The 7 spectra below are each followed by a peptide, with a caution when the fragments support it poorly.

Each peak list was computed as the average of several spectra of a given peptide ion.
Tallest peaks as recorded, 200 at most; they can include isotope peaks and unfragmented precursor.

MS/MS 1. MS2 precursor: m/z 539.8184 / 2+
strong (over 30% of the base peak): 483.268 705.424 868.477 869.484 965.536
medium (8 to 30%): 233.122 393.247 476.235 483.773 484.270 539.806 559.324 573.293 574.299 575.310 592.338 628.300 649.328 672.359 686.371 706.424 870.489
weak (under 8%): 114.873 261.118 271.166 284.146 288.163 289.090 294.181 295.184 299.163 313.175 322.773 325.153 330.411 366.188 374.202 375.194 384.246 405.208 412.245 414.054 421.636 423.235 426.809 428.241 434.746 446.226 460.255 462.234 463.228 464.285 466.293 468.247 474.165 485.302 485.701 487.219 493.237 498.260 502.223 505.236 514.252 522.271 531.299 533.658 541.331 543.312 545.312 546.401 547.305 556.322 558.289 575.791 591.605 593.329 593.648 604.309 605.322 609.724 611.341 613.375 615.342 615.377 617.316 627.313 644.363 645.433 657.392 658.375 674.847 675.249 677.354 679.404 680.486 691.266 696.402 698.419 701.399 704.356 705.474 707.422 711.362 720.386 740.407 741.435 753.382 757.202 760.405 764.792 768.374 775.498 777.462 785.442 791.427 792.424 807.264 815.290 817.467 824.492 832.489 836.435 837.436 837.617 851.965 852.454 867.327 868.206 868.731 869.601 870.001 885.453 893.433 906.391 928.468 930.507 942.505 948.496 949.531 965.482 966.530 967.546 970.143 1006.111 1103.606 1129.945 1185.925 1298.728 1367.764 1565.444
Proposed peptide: LPYLQAVFK (confident)
Calculated monoisotopic mass: 1077.6223 Da
Matched intensity: 58%
Order taken from the database: F8-K9
Fragment ions:
233.122,internal PY-CO
261.118,internal PY
288.163,y5-NH3^2
294.181,y2
299.163,internal QAV
374.202,b3
393.247,y3
405.208,internal YLQ
412.245,internal LQAV
434.746,y7^2
464.285,y4
483.268,y8^2
483.773,y8^2+i
484.270,y8^2+2i
531.299,precursor-NH3^2
539.806,precursor^2
573.293,internal PYLQA
575.310,y5-NH3
592.338,y5
615.342,b5
658.375,a6
672.359,internal PYLQAV
686.371,b6
705.424,y6
706.424,y6+i
707.422,y6+2i
785.442,b7
868.477,y7
869.484,y7+i
870.489,y7+2i
948.496,y8-NH3
965.536,y8
966.530,y8+i
967.546,y8+2i

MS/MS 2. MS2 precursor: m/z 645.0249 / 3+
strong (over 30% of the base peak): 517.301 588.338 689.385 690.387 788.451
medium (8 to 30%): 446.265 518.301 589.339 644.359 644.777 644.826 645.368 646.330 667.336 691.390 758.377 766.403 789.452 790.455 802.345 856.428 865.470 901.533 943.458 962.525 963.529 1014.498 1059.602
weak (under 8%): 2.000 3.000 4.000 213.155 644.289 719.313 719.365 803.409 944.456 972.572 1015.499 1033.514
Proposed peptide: LVLTSSDSASALVTAATVAR (confident)
Calculated monoisotopic mass: 1932.0528 Da
Matched intensity: 71%
Order taken from the database: L1-V2, L3-S8, T17-R20
Fragment ions:
213.155,b2
446.265,y4
517.301,y5
518.301,y5+i
588.338,y6
589.339,y6+i
689.385,y7
690.387,y7+i
691.390,y7+2i
788.451,y8
789.452,y8+i
790.455,y8+2i
803.409,b8
856.428,b9-H2O
901.533,y9
943.458,b10-H2O
944.456,b10-H2O+i
972.572,y10
1014.498,b11-H2O
1015.499,b11-H2O+i
1059.602,y11

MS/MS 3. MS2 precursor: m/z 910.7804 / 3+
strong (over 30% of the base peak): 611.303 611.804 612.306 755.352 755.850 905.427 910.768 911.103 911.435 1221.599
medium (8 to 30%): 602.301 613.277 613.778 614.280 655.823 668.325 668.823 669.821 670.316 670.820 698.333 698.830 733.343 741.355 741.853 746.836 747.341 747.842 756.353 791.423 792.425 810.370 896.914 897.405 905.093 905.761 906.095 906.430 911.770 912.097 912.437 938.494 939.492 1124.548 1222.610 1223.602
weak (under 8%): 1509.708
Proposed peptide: LMEGEHIGPFNLGNPGEFSMLELAK (fairly confident)
Calculated monoisotopic mass: 2729.3193 Da
Matched intensity: 92%
Order taken from the database: L1-I7, G8-N11, G16-E17, S19-K25
Fragment ions:
602.301,y11-H2O^2
611.303,y11^2
611.804,y11^2+i
612.306,y11^2+2i
613.277,b11^2
613.778,b11^2+i
614.280,b11^2+2i
668.325,y12^2
668.823,y12^2+i
669.821,b12^2
670.316,b12^2+i
670.820,b12^2+2i
698.333,b13^2
698.830,b13^2+i
746.836,b14-NH3^2
747.341,b14-NH3^2+i
747.842,b14-NH3^2+2i
755.352,b14^2
755.850,b14^2+i
756.353,b14^2+2i
791.423,y7
792.425,y7+i
810.370,b7
896.914,b17^2
897.405,b17^2+i
905.093,precursor-NH3^3
905.427,precursor-NH3^3+i
905.761,precursor-NH3^3+2i
906.095,precursor-NH3^3+3i
910.768,precursor^3
911.103,precursor^3+i
911.435,precursor^3+2i
911.770,precursor^3+3i
938.494,y8
939.492,y8+i
1124.548,y10
1221.599,y11
1222.610,y11+i
1223.602,y11+2i
1509.708,b14

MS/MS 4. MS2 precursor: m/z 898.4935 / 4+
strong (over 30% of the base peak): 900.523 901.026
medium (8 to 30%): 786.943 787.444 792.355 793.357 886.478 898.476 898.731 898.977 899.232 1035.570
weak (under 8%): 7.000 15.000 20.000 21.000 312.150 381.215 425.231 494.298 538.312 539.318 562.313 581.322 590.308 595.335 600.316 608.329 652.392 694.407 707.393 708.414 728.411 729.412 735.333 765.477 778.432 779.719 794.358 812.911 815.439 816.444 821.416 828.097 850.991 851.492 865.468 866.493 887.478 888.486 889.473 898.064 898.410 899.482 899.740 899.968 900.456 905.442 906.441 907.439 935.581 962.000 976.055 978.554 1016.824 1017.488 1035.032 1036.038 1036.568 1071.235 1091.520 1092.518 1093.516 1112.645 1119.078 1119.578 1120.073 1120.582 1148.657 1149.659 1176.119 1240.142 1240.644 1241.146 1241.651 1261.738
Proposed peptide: LTYLSSLHFAPVSSHPLAFPAIELLASPHLPHK (fairly confident)
Calculated monoisotopic mass: 3589.9449 Da
Matched intensity: 29%
Order taken from the database: L1-L7, H8-H15, P16-F19, P20-A21, I22-E23, P28-H29, P31-K33
Fragment ions:
381.215,y3
494.298,y4
728.411,y6
729.412,y6+i
778.432,b7
815.439,y7
816.444,y7+i
886.478,y8
887.478,y8+i
888.486,y8+2i
898.476,precursor^4
898.731,precursor^4+i
898.977,precursor^4+2i
899.232,precursor^4+3i
976.055,y18^2
1035.032,b19^2
1035.570,y19-H2O^2
1112.645,y10
1119.078,b21^2
1119.578,b21^2+i
1120.073,b21^2+2i
1120.582,b21^2+3i
1240.142,b23^2
1240.644,b23^2+i
1241.146,b23^2+2i
1241.651,b23^2+3i

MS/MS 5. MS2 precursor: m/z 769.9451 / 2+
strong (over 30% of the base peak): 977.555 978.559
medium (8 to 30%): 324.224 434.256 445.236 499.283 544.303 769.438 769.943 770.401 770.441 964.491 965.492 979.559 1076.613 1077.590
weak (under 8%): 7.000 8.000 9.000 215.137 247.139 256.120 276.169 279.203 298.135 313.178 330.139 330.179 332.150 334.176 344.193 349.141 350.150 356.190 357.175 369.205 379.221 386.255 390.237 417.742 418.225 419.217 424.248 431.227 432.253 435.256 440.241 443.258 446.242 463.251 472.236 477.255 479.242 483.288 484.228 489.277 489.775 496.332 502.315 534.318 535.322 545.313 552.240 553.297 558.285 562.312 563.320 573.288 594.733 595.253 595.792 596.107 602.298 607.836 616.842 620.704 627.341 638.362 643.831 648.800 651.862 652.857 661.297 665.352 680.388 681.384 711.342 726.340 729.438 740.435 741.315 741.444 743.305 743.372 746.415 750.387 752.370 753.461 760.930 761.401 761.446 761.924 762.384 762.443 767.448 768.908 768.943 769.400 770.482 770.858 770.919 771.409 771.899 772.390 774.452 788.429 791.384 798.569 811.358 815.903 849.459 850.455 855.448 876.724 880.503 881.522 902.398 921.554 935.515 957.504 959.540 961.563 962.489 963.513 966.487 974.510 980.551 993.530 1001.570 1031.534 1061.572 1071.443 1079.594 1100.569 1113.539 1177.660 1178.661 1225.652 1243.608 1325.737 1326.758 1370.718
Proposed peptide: LTFTVPSLVFSSLK (confident)
Calculated monoisotopic mass: 1537.8756 Da
Matched intensity: 44%
Order taken from the database: L1-T2, V9-F10, S11-K14
Fragment ions:
215.137,b2
247.139,internal VF
334.176,internal VFS
344.193,b3-H2O
432.253,y8-NH3^2
434.256,y4
435.256,a4
445.236,b4-H2O
446.242,b4-H2O+i
463.251,b4
489.277,y9^2
489.775,y9^2+i
534.318,a5
535.322,a5+i
544.303,b5-H2O
545.313,b5-H2O+i
562.312,b5
563.320,b5+i
680.388,y6
681.384,y6+i
746.415,b7
760.930,precursor-H2O^2
769.943,precursor^2
770.441,precursor^2+i
880.503,y8
959.540,y9-H2O
977.555,y9
978.559,y9+i
979.559,y9+2i
980.551,y9+3i
1076.613,y10
1177.660,y11

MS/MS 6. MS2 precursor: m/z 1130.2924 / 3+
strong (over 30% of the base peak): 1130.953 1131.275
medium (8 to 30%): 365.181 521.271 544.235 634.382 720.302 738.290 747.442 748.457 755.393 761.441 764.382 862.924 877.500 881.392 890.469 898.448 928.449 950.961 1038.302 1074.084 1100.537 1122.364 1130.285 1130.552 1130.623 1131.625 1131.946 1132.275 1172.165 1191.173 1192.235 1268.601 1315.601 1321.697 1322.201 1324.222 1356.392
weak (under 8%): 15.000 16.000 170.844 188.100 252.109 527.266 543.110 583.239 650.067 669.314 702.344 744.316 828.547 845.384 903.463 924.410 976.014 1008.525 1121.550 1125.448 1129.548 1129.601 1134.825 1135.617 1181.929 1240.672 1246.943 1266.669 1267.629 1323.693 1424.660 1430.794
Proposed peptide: NHGVILIPEGLVESIPELYALLQEIHGLHGK (tentative)
Fragment ions:
252.109,b2
521.271,b5
634.382,b6
747.442,b7
748.457,b7+i
761.441,y7
890.469,y8
1074.084,y19^2
1130.285,precursor^3
1130.623,precursor^3+i
1130.953,precursor^3+2i
1131.275,precursor^3+3i
1321.697,y24^2
1322.201,y24^2+i
1430.794,b26-H2O^2

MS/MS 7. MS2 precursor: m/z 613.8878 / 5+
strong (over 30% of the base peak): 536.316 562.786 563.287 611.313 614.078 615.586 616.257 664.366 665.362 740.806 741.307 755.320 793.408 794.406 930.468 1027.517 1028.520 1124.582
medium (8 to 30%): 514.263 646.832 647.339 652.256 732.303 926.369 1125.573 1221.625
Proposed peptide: (+42.01)-MFGHHHHHGHGGHHQAPPPHEQTLFR (fairly confident)
Calculated monoisotopic mass: 3064.4025 Da
Matched intensity: 80%
Order taken from the database: M1-H5, H8-Q15, T23-R26
Fragment ions:
514.263,y8^2
536.316,y4
562.786,y9^2
563.287,y9^2+i
611.313,y10^2
615.586,b16^3
646.832,y11^2
647.339,y5-NH3
652.256,b5
664.366,y5
665.362,y5+i
793.408,y6
794.406,y6+i
926.369,b7
930.468,y7
1027.517,y8
1028.520,y8+i
1124.582,y9
1125.573,y9+i
1221.625,y10

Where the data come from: In terms of species, the sample is from Zea mays. Fragmentation: CID.